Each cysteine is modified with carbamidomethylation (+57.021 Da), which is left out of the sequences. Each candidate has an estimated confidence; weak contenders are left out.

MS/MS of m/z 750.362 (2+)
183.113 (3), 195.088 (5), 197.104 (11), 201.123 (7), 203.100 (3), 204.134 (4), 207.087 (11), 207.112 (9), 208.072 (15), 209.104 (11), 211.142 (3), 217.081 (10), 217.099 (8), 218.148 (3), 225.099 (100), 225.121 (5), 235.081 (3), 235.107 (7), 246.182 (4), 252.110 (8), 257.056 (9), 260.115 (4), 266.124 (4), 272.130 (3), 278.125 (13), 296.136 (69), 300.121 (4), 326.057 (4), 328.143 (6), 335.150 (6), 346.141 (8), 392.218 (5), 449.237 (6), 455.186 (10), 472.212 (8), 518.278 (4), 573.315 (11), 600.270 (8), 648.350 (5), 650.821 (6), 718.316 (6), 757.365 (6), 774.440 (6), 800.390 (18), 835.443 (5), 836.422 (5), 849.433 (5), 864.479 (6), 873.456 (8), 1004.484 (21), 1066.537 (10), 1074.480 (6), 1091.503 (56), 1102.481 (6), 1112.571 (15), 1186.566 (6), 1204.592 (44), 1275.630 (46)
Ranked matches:
1. SHALSGFSLQHCR, 99%
Modified residues: only the fixed ones
Chemical formula: C63H98N22O19S
Fragment assignments:
183.113 3 int. LS-18
195.088 5 unassigned
197.104 11 a2
201.123 7 int. LS
203.100 3 unassigned
204.134 4 unassigned
207.087 11 b2-18
207.112 9 int. FS-28
208.072 15 unassigned
209.104 11 int. HA
211.142 3 unassigned
217.081 10 unassigned
217.099 8 int. FS-18
218.148 3 unassigned
225.099 100 b2
225.121 5 unassigned
235.081 3 unassigned
235.107 7 int. FS
246.182 4 unassigned
252.110 8 unassigned
257.056 9 unassigned
260.115 4 unassigned
266.124 4 int. QH
272.130 3 unassigned
278.125 13 b3-18
296.136 69 b3
300.121 4 unassigned
326.057 4 unassigned
328.143 6 unassigned
335.150 6 y2
346.141 8 unassigned
392.218 5 unassigned
449.237 6 unassigned
455.186 10 y3-17
472.212 8 y3
518.278 4 unassigned
573.315 11 unassigned
600.270 8 y4
648.350 5 unassigned
650.821 6 unassigned
718.316 6 unassigned
757.365 6 unassigned
774.440 6 unassigned
800.390 18 y6
835.443 5 unassigned
836.422 5 unassigned
849.433 5 unassigned
864.479 6 unassigned
873.456 8 unassigned
1004.484 21 y8
1066.537 10 unassigned
1074.480 6 y9-17
1091.503 56 y9
1102.481 6 unassigned
1112.571 15 unassigned
1186.566 6 unassigned
1204.592 44 y10
1275.630 46 y11

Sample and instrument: The peptides come from proteins digested with trypsin. Measured on Q Exactive (HCD).